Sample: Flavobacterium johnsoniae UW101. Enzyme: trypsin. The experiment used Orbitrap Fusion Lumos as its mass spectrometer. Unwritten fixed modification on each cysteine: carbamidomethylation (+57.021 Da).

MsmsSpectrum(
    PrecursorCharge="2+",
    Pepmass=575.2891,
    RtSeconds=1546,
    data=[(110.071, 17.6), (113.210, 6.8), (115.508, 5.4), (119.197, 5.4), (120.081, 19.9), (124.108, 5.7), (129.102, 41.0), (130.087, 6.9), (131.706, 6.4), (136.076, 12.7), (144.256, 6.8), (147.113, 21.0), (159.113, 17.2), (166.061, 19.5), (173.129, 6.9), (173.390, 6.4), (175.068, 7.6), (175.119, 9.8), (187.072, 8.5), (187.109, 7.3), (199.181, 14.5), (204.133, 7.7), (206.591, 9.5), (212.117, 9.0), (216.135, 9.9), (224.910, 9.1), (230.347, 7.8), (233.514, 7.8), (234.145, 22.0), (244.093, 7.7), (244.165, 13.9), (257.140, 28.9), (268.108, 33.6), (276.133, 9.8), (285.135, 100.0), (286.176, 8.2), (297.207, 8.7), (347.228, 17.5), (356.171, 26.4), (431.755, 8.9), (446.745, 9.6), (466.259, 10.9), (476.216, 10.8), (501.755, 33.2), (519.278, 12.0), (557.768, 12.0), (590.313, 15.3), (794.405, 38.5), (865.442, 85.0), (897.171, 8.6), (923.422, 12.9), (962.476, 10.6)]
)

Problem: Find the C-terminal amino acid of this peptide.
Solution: K, that is, lysine.

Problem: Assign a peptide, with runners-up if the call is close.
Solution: FHAGFAGDLSK
Assignment confidence: high, 99%

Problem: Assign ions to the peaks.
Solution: 110.071 -> Imm-H, 120.081 -> Imm-F, 129.102 -> y1-H2O, 130.087 -> y1-NH3, 147.113 -> y1, 216.135 -> y2-H2O, 234.145 -> y2, 244.093 -> int AGD, 257.140 -> a2, 276.133 -> int AGF, 285.135 -> b2, 347.228 -> y3, 356.171 -> b3, 501.755 -> y10++, 519.278 -> y5, 590.313 -> y6, 794.405 -> y8, 865.442 -> y9

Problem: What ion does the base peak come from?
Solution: m/z 285.135 is due to b2, that is, the first 2 residues (FH), charge 1+.